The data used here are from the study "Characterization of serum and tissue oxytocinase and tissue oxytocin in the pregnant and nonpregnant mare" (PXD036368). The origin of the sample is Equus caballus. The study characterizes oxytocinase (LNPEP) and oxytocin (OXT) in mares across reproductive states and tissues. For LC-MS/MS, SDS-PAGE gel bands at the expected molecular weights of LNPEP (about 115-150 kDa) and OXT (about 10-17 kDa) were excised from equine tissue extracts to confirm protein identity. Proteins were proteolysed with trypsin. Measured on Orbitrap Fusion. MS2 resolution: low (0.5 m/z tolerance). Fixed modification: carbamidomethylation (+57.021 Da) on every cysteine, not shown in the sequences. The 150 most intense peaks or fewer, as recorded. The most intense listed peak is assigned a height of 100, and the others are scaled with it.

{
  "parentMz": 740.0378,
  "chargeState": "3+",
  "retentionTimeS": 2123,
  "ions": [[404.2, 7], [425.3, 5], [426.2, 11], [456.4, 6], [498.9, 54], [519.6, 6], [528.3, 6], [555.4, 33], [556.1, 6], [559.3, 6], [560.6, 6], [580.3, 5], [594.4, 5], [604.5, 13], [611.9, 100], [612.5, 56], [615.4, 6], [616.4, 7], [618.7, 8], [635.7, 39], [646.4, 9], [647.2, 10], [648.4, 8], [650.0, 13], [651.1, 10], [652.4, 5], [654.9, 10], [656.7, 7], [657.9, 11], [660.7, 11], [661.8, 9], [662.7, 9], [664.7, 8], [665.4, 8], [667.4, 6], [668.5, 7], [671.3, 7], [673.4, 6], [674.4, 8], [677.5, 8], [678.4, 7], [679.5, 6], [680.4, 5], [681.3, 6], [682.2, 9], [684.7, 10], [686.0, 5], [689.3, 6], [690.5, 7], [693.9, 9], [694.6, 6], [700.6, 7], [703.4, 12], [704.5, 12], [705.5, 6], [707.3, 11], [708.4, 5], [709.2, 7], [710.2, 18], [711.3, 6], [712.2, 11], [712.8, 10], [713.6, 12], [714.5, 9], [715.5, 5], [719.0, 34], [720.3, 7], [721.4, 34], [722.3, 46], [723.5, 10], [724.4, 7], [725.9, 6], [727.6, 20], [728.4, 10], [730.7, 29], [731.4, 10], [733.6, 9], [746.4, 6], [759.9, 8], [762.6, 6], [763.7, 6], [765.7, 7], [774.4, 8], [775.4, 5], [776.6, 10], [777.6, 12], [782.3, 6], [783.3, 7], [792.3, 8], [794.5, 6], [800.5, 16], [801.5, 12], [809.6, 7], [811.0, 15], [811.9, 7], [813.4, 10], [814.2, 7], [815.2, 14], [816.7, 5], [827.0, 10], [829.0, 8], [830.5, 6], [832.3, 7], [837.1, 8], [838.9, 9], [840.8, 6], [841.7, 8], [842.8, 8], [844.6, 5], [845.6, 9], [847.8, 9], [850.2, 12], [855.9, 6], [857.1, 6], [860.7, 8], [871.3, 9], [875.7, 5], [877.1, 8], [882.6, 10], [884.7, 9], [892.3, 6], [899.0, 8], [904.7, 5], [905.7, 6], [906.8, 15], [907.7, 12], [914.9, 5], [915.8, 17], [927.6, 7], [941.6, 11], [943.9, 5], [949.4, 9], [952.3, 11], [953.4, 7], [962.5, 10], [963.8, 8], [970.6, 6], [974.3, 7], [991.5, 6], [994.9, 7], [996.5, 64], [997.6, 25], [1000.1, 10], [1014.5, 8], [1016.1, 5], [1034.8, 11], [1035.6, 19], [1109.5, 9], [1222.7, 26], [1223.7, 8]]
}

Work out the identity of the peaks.
b(11)^2 at 611.9, y(8) at 996.5, y(8)^2 at 498.9, y(9)^2 or b(10)^2 at 555.4, b(11) at 1222.7, y(8) isotope at 997.6, b(13)^2 at 710.2, y(6) at 800.5, y(13)^2 at 777.6, b(12)^2 at 660.7, b(9) at 962.5, y(9) or b(10) at 1109.5, b(6) at 665.4, y(15)^2 at 899.0, b(11) isotope at 1223.7, y(5) at 671.3

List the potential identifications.
RPAPQDSPIFLPVEDM[+15.9949]SFR [very strong]

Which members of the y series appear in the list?
y5, y6, y8, y13 and y15.